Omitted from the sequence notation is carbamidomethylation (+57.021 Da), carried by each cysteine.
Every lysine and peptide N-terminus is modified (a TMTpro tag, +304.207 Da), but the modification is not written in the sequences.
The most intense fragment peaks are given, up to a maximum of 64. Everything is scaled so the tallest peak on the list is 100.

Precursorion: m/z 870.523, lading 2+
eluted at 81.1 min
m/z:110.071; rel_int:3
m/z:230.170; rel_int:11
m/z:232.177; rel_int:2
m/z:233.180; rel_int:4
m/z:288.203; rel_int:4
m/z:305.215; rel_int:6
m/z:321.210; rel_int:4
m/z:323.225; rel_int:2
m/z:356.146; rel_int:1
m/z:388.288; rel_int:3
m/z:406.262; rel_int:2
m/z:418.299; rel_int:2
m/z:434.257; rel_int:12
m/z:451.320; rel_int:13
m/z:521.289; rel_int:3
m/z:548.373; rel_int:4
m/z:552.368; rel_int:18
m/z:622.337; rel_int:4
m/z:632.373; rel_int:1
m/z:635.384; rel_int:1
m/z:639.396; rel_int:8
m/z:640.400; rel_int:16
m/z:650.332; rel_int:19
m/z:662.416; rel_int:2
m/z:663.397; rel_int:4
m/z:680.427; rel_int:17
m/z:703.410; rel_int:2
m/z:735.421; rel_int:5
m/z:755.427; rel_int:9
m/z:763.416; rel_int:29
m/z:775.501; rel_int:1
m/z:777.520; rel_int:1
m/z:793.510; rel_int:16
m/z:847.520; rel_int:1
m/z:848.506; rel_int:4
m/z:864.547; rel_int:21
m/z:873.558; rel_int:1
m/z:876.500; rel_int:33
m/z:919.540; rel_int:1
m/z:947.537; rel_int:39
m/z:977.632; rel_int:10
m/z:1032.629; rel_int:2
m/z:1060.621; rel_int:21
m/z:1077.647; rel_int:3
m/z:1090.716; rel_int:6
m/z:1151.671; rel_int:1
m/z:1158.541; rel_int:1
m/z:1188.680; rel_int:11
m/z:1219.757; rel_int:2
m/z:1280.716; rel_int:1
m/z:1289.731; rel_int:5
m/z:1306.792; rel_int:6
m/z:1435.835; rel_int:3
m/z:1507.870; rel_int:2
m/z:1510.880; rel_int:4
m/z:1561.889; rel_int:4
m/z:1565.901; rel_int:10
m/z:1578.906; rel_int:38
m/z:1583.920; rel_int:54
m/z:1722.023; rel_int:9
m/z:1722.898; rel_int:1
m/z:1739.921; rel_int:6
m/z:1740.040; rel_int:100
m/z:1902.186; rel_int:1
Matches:
- ESELLALQTK | 99%
Chemical formula: C65[13C]14H136N14[15N]4O24
Monoisotopic mass: 1739.0326 Da
Explained intensity: 66%
Backbone bonds with an ion: 9 of 9
Stretches of unproven order: none
Fragment matches: 305.22 = intact tag | 406.26 = a1+ | 434.26 = b1+ | 451.32 = y1+ | 521.29 = b2+ | 552.37 = y2+ | 622.34 = a3+ | 650.33 = b3+ | 662.42 = y3-H2O+ | 663.40 = y3-NH3+ | 680.43 = y3+ | 735.42 = a4+ | 763.42 = b4+ | 775.50 = y4-H2O+ | 793.51 = y4+ | 847.52 = y5-NH3+ | 848.51 = a5+ | 864.55 = y5+ | 876.50 = b5+ | 919.54 = a6+ | 947.54 = b6+ | 977.63 = y6+ | 1032.63 = a7+ | 1060.62 = b7+ | 1090.72 = y7+ | 1188.68 = b8+ | 1219.76 = y8+ | 1289.73 = b9+ | 1306.79 = y9+ | 1740.04 = prec+

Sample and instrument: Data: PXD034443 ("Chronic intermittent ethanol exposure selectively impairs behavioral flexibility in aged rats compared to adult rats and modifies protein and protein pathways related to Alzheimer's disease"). Taxon: Rattus norvegicus. enzyme=trypsin. Acquisition instrument: Q Exactive HF.